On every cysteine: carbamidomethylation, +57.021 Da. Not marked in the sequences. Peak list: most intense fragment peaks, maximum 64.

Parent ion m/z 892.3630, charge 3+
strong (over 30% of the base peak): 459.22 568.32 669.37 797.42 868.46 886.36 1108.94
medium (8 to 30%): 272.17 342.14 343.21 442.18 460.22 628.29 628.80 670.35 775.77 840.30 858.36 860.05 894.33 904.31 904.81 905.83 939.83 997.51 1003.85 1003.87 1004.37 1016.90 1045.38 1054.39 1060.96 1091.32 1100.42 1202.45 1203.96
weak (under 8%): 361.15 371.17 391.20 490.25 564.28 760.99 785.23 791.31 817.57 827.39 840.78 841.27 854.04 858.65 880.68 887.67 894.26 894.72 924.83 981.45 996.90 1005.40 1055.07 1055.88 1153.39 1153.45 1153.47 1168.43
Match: SASNVPSGKS(ph)T(ph)DEEEEAQTPQAPR
Estimated confidence: 65%
Could also be: SASNVPS(ph)GKS(ph)TDEEEEAQTPQAPR, probability 15%; SASNVPS(ph)GKST(ph)DEEEEAQTPQAPR, probability 5%
From protein: REST corepressor 3 (RCOR3, Q9P2K3); Position in protein: 366-389
Peak labels (best match):
272.17,y2
342.14,b4-H2O
343.21,y3
459.22,b5
490.25,y9-H2O^2
568.32,y5
628.29,y11^2
628.80,y11^2 13C
669.37,y6
797.42,y7
868.46,y8
886.36,parent-H2O^3
904.31,b16^2
904.81,b16^2 13C
939.83,b17^2
997.51,y9
1003.87,b18^2
1004.37,b18^2 13C
1005.40,b19-H3PO4^2
1016.90,y17^2
1045.38,b19-H2O^2
1054.39,b19^2
1100.42,y19-NH3^2
1108.94,y19^2
1153.47,b22-H3PO4^2
1202.45,b22^2

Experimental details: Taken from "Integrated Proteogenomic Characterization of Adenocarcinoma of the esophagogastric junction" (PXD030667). Taxonomy: Homo sapiens. Proteins were subjected to digestion with trypsin. Acquisition instrument: autoflex.